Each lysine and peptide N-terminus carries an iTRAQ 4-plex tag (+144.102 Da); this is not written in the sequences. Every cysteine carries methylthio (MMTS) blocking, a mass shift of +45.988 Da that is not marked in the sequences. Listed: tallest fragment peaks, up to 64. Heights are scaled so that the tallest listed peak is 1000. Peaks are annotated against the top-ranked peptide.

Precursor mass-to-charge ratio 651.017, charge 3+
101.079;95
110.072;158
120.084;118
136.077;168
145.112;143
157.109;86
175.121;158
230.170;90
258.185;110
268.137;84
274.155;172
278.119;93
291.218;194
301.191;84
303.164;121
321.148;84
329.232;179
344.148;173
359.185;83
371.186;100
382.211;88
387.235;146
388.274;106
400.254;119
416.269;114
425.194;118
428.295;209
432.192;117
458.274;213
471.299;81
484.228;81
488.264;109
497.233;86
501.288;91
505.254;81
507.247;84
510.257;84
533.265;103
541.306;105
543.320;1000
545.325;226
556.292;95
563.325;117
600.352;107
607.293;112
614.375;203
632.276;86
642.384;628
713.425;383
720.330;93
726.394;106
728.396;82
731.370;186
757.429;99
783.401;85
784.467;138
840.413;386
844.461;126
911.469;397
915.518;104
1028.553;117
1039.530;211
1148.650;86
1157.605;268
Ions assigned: immonium Y = 136.077; y(1)-H2O = 157.109; y(1) = 175.121; b(2) = 329.232; y(3) = 416.269; b(3) = 428.295; b(4) = 543.320; y(4) = 563.325; b(5) = 642.384; b(6) = 713.425; y(5) = 726.394; y(6) = 783.401; b(7) = 784.467; y(8) = 911.469; y(9) = 1039.530
Top hit: LAVDVAAQQAGGYFLQR
ID confidence: very strong, 99%
Mods: only the fixed ones
Formula: C85[13C]3H139N24[15N]O25
Theoretical neutral mass: 1950.0445 Da
Matched intensity: 40%
Backbone bonds with an ion: 13 of 16
Precursor neutral mass: 1950.029 Da

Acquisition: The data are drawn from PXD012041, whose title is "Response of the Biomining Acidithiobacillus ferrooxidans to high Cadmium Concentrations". Sample species: Acidithiobacillus ferrooxidans ATCC 53993. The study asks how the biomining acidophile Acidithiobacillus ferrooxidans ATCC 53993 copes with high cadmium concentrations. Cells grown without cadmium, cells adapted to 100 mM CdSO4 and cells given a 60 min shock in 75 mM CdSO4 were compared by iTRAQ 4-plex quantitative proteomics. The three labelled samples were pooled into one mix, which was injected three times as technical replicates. The sample: strain: ATCC 53993; material: cells; itraq mix: control (114), adapted to 100 mM CdSO4 (115), 60 min shock in 75 mM CdSO4 (116). Peptides were produced with trypsin as the protease. Instrument for these spectra: TripleTOF 5600.